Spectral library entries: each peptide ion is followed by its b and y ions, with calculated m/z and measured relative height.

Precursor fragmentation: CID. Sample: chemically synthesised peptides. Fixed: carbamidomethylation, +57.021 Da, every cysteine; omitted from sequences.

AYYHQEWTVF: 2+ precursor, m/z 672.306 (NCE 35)
{235.1077, 1} [b2]
{265.1547, 19} [y2]
{366.2024, 7} [y3]
{473.7245, 3} [y7 2+]
{489.7089, 11} [b7 2+]
{535.2300, 3} [b4]
{540.2327, 25} [b8 2+]
{552.2817, 12} [y4]
{555.2562, 3} [y8 2+]
{589.7669, 100} [b9 2+]
{636.7878, 10} [y9 2+]
{663.2885, 55} [b5]
{792.3311, 21} [b6]
{809.3828, 3} [y6]
{978.4105, 36} [b7]
{1079.4581, 45} [b8]
{1109.5051, 3} [y8]
{1178.5265, 18} [b9]

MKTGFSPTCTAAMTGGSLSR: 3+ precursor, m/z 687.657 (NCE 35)
{260.1427, 5} [b2]
{262.1510, 6} [y2]
{288.6586, 2} [y6 2+]
{326.6598, 2} [b6 2+]
{339.1825, 5} [y7 2+]
{361.1904, 3} [b3]
{375.2350, 8} [y3]
{404.7027, 6} [y8 2+]
{418.2119, 2} [b4]
{425.7100, 3} [b8 2+]
{440.2213, 3} [y9 2+]
{462.2671, 13} [y4]
{475.7398, 2} [y10 2+]
{505.7253, 2} [b9 2+]
{519.2885, 37} [y5]
{526.2637, 4} [y11 2+]
{556.2492, 8} [b10 2+]
{565.2803, 16} [b5]
{576.3100, 100} [y6]
{591.7678, 11} [b11 2+]
{606.2790, 4} [y12 2+]
{627.2863, 23} [b12 2+]
{652.3123, 30} [b6]
{656.8029, 9} [y13 2+]
{677.3577, 70} [y7]
{705.3292, 15} [y14 2+]
{743.3304, 28} [b14 2+]
{748.8452, 8} [y15 2+]
{749.3651, 10} [b7]
{771.8411, 9} [b15 2+]
{800.3518, 7} [b16 2+]
{808.3982, 44} [y8]
{822.3795, 3} [y16 2+]
{843.8679, 3} [b17 2+]
{850.4128, 5} [b8]
{879.4353, 40} [y9]
{900.4099, 7} [b18 2+]
{901.4140, 13} [y18 2+]
{943.9259, 3} [b19 2+]
{950.4724, 8} [y10]
{965.4615, 3} [y19 2+]
{1010.4434, 3} [b9]
{1051.5200, 4} [y11]
{1111.4911, 3} [b10]
{1182.5282, 7} [b11]
{1211.5507, 2} [y12]
{1253.5653, 7} [b12]
{1384.6058, 2} [b13]

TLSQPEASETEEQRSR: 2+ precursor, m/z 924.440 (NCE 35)
{430.2296, 3} [b4]
{546.3107, 62} [y4]
{561.2627, 3} [y9 2+]
{596.7812, 75} [y10 2+]
{656.3250, 9} [b6]
{661.3026, 6} [y11 2+]
{675.3533, 44} [y5]
{709.8290, 100} [y12 2+]
{727.3621, 6} [b7]
{773.8582, 25} [y13 2+]
{804.3959, 6} [y6]
{814.3941, 3} [b8]
{817.3743, 81} [y14 2+]
{837.3843, 3} [b15 2+]
{873.9163, 19} [y15 2+]
{905.4435, 69} [y7]
{943.4367, 3} [b9]
{1034.4861, 6} [y8]
{1044.4844, 6} [b10]
{1121.5182, 16} [y9]
{1173.5270, 6} [b11]
{1192.5553, 50} [y10]
{1302.5696, 9} [b12]
{1321.5979, 3} [y11]
{1418.6506, 38} [y12]
{1586.7292, 12} [b14]
{1673.7614, 22} [b15]

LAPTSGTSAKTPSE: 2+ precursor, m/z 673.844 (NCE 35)
{332.1452, 7} [y3]
{433.1929, 4} [y4]
{561.2878, 5} [y5]
{581.7830, 100} [y12 2+]
{600.3170, 2} [b13 2+]
{617.3015, 3} [y13 2+]
{628.3301, 2} [b7]
{632.3250, 4} [y6]
{715.3621, 1} [b8]
{719.3570, 5} [y7]
{786.3992, 2} [b9]
{820.4047, 3} [y8]
{877.4261, 5} [y9]
{914.4942, 4} [b10]
{964.4582, 4} [y10]
{1015.5419, 13} [b11]
{1162.5586, 3} [y12]

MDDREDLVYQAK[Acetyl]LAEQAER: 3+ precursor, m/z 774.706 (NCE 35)
{304.1616, 19} [y2]
{375.1987, 19} [y3]
{381.6398, 2} [b6 2+]
{408.7141, 1} [y7 2+]
{487.7160, 2} [b8 2+]
{493.7669, 4} [y8 2+]
{503.2572, 28} [y4]
{518.2028, 2} [b4]
{529.2855, 5} [y9 2+]
{569.2477, 3} [b9 2+]
{593.3148, 6} [y10 2+]
{632.2998, 51} [y5]
{633.2770, 17} [b10 2+]
{647.2454, 2} [b5]
{668.7955, 15} [b11 2+]
{674.8464, 23} [y11 2+]
{703.3369, 70} [y6]
{724.3806, 4} [y12 2+]
{753.8483, 47} [b12 2+]
{762.2723, 9} [b6]
{810.3903, 66} [b13 2+]
{816.4210, 46} [y7]
{838.4361, 1} [y14 2+]
{845.9089, 57} [b14 2+]
{875.3564, 7} [b7]
{902.9574, 1} [y15 2+]
{910.4302, 35} [b15 2+]
{974.4247, 83} [b8]
{981.0080, 1} [y16 2+]
{986.5266, 23} [y8]
{1009.9780, 100} [b17 2+]
{1038.5215, 4} [y17 2+]
{1057.5636, 17} [y9]
{1074.4993, 75} [b18 2+]
{1096.0349, 1} [y18 2+]
{1137.4882, 13} [b9]
{1185.6222, 4} [y10]
{1265.5466, 10} [b10]
{1336.5837, 6} [b11]
{1348.6855, 3} [y11]
{1506.6893, 3} [b12]
{1619.7734, 1} [b13]

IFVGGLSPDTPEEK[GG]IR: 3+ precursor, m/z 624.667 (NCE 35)
{261.1598, 27} [b2]
{360.2282, 7} [b3]
{417.2496, 3} [b4]
{443.2431, 9} [y6 2+]
{474.2711, 5} [b5]
{493.7669, 7} [y7 2+]
{530.3409, 5} [y3]
{551.2804, 3} [y8 2+]
{587.3552, 29} [b6]
{599.8068, 22} [y9 2+]
{643.3228, 15} [y10 2+]
{659.3835, 5} [y4]
{674.3872, 6} [b7]
{699.8648, 7} [y11 2+]
{728.3755, 18} [y12 2+]
{756.8863, 46} [y13 2+]
{771.4399, 3} [b8]
{788.4261, 3} [y5]
{792.8989, 2} [b14 2+]
{806.4205, 100} [y14 2+]
{849.4409, 1} [b15 2+]
{879.9547, 9} [y15 2+]
{885.4789, 4} [y6]
{886.4669, 4} [b9]
{986.5266, 2} [y7]
{987.5146, 6} [b10]
{1084.5674, 1} [b11]
{1198.6062, 2} [y9]
{1213.6100, 1} [b12]

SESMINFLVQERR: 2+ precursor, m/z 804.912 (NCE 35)
{304.1139, 7} [b3]
{331.2201, 18} [y2]
{400.7405, 1} [y6 2+]
{435.1544, 2} [b4]
{460.2627, 1} [y3]
{474.2747, 3} [y7 2+]
{531.2961, 7} [y8 2+]
{548.2385, 3} [b5]
{588.3212, 8} [y4]
{653.3585, 7} [y10 2+]
{662.2814, 2} [b6]
{687.3896, 7} [y5]
{696.8745, 100} [y11 2+]
{761.3958, 3} [y12 2+]
{922.4339, 2} [b8]
{947.5421, 3} [y7]
{1021.5023, 2} [b9]
{1061.5851, 4} [y8]
{1149.5609, 1} [b10]
{1174.6691, 1} [y9]
{1278.6035, 5} [b11]
{1434.7046, 12} [b12]